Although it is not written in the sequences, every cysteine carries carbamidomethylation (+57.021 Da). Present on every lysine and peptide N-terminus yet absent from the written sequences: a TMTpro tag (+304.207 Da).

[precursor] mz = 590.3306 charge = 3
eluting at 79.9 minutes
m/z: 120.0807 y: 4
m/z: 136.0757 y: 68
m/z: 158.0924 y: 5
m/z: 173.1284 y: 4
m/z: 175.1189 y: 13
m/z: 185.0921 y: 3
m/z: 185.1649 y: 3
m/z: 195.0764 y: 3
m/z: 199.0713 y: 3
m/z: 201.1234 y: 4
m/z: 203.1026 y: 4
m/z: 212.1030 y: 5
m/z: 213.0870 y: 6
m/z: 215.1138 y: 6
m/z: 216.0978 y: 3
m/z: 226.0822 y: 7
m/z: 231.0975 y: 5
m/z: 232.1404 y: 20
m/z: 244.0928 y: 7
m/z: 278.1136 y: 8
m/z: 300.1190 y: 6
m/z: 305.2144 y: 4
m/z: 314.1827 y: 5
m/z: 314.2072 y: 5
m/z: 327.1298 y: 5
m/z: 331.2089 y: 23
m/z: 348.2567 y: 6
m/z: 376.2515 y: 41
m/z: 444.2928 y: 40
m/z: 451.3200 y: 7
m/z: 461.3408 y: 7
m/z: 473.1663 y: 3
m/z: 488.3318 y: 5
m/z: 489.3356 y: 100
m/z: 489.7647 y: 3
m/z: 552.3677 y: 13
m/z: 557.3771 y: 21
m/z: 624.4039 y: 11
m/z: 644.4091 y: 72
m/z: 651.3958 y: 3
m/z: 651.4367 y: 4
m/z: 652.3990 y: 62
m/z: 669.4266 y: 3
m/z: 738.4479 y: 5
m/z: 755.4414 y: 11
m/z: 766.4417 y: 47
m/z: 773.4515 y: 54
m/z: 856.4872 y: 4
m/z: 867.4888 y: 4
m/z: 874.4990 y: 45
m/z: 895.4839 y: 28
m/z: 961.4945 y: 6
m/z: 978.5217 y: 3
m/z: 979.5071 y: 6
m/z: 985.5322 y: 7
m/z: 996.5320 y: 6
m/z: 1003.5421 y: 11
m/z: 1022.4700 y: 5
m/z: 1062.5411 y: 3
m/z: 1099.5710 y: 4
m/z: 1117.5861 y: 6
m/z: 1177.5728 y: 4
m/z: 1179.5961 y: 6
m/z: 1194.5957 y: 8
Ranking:
  ALYNETESLLVGR - 0.99
Formula: C72[13C]7H130N18[15N]2O25; Share of listed intensity explained: 89%; Bonds covered: 12 of 12; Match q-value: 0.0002; Order not shown by the fragments: none
Peak annotations:
| m/z | ion |
|---|---|
| 489.3356 | b2+ |
| 644.4091 | y6+ |
| 136.0757 | imm Y |
| 652.3990 | b3+ |
| 773.4515 | y7+ |
| 766.4417 | b4+ |
| 874.4990 | y8+ |
| 376.2515 | b1+ |
| 444.2928 | y4+ |
| 895.4839 | b5+ |
| 331.2089 | y3+ |
| 557.3771 | y5+ |
| 232.1404 | y2+ |
| 175.1189 | y1+ |
| 755.4414 | y7-H2O+ |
| 1003.5421 | y9+ |
| 624.4039 | a3+ |
| 1194.5957 | b8-H2O+ |
| 278.1136 | int. YN |
| 985.5322 | y9-H2O+ |
| 244.0928 | int. NE |
| 226.0822 | int. NE-H2O |
| 461.3408 | a2+ |
| 215.1138 | y2-NH3+ |
| 979.5071 | b6-NH3+ |
| 996.5320 | b6+ |
| 1117.5861 | y10+ |
| 348.2567 | a1+ |
| 213.0870 | int. ET-H2O |
| 314.1827 | y3-NH3+ |
| 314.2072 | int. SLL |
| 231.0975 | int. ET |
| 158.0924 | y1-NH3+ |
| 738.4479 | a4+ |
| 305.2144 | cleaved tag |
| 203.1026 | int. ET-CO |
| 201.1234 | int. SL |
| 867.4888 | a5+ |
| 856.4872 | y8-H2O+ |
| 1099.5710 | y10-H2O+ |
| 173.1284 | int. SL-CO |
| 978.5217 | b6-H2O+ |
| 216.0978 | int. NE-CO |

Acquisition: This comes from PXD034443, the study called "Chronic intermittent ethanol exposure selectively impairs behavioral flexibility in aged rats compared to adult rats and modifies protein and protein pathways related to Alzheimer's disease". The sample was obtained from Rattus norvegicus. Experimental condition: material: hippocampus; time: aged (70 weeks old at start); tmt mix: ethanol gavage and water gavage rats; fraction: 1. Proteins were proteolysed with trypsin. Acquired on Q Exactive HF.